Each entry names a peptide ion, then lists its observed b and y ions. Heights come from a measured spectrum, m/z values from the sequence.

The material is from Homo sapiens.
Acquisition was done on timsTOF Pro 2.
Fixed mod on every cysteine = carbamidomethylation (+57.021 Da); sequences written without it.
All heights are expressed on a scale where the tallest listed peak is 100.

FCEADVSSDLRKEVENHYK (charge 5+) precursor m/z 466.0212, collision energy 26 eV
308.106 92 b2+
310.176 100 y2+
508.186 80 b4+
623.213 70 b5+
715.873 76 y11++
759.389 73 y12++

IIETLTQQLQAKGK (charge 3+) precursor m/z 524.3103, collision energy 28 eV
204.134 35 y2+
332.229 42 y3+
356.218 30 b3+
403.266 47 y4+
450.767 51 y8++
457.266 68 b4+
501.291 38 y9++
531.325 59 y5+
557.833 53 y10++
608.356 59 y11++
644.409 30 y6+
672.878 88 y12++
729.420 100 y13++
772.468 49 y7+
900.526 44 y8+
927.515 19 b8+
1001.574 56 y9+
1114.658 21 y10+

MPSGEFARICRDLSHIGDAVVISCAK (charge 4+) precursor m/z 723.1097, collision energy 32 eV
378.181 56 y3+
465.213 42 y4+
578.297 59 y5+
677.365 93 y6+
776.433 35 y7+
792.906 37 y15++
810.885 58 b14++
847.471 49 y8+
870.957 38 y16++
879.414 59 b15++
935.956 58 b16++
962.498 31 y9+
964.467 6 b17++
1019.519 14 y10+
1107.033 100 b20++
1132.603 63 y11+
1156.567 47 b21++

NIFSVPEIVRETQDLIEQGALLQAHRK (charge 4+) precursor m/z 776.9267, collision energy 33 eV
228.134 100 b2+
375.203 74 b3+
440.273 44 y3+
462.235 49 b4+
639.369 45 y5+
738.936 57 y13++
752.453 71 y6+
936.574 30 y8+
993.595 54 y9+
1121.654 7 y10+
1272.698 54 y22++